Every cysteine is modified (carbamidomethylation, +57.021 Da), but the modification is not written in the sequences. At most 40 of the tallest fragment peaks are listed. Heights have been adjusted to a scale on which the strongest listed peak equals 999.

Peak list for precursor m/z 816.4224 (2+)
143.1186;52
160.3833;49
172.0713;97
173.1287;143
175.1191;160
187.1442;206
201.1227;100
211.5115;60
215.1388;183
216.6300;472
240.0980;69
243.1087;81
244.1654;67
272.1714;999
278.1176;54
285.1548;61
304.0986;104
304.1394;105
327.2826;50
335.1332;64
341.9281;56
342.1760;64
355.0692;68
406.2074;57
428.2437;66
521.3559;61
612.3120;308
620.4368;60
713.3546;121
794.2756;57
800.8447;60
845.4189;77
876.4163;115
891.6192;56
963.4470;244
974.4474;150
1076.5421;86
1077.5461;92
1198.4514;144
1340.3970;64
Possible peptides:
1. TIVNQLSYTPQDPR: 99%
PTMs: none | Backbone bonds with an ion: 9 of 13 | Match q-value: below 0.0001 | Neutral mass: 1630.830 Da | Order not shown by the fragments: T1-I2, V3-N4, P10-D12
Identified fragments: 272.17 -> y2, 612.31 -> y5, 963.45 -> y8, 187.14 -> a2, 215.14 -> b2, 175.12 -> y1, 173.13 -> LS-CO internal, 713.35 -> y6, 876.42 -> y7, 201.12 -> LS internal, 1077.55 -> y9 isotope, 1076.54 -> y9, 243.11 -> NQ internal, 428.24 -> b4, 342.18 -> VNQ internal

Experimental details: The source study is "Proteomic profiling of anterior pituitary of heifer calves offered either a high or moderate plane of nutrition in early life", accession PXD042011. Taxonomy: Bos taurus. Recorded for this sample: material: anterior pituitary; time: 21 weeks of age. Digestion: trypsin. The instrument was Q Exactive HF, and the fragmentation method was HCD.